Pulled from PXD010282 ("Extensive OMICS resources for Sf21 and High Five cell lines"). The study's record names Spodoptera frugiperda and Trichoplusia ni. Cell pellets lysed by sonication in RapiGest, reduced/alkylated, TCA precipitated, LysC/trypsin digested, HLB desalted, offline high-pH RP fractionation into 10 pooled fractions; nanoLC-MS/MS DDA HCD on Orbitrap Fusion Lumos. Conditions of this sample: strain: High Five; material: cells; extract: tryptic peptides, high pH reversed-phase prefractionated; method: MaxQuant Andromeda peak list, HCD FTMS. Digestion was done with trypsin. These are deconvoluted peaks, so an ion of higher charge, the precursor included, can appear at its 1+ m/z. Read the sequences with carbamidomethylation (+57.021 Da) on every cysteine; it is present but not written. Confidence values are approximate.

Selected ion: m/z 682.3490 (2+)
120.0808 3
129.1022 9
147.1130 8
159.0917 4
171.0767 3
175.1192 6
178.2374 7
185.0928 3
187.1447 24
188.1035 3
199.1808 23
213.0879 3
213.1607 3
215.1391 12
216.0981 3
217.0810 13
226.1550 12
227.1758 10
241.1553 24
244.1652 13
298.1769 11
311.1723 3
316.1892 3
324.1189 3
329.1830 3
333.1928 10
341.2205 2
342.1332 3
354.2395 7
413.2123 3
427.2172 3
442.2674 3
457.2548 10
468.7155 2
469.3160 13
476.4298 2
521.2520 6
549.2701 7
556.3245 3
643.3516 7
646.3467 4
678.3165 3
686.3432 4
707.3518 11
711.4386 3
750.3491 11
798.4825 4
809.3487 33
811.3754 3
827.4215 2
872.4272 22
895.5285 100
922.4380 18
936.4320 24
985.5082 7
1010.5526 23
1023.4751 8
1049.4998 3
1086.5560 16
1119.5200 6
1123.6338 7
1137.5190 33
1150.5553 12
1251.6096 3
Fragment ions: 147.11 (y1 +K), 333.19 (y2 +W), 549.27 (y4 +SE), 678.32 (y5 +E), 809.35 (y6 +M), 922.44 (y7 +I), 1023.48 (y8 +T), 1137.52 (y9 +N), 227.18 (b2 +LL), 341.22 (b3 +N), 442.27 (b4 +T), 129.10 (y1-H2O), 1119.52 (y9-H2O), 199.18 (a2), 311.17 (internal LNT-H2O), 329.18 (internal LNT), 159.09 (imm W)
Call: LLNTIMESEWK
Confidence: 99%
Calculated monoisotopic mass: 1362.6853 Da | Error: -1.4 ppm | Share of listed intensity explained: 28% | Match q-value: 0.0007 | Protein match: Speckle targeted PIP5K1A-regulated poly(A) polymerase-like (LOC113496117, A0A7E5VRX5) | Residues: 553-563 | Protein's organism: Trichoplusia ni | Neutral mass: 1362.683 Da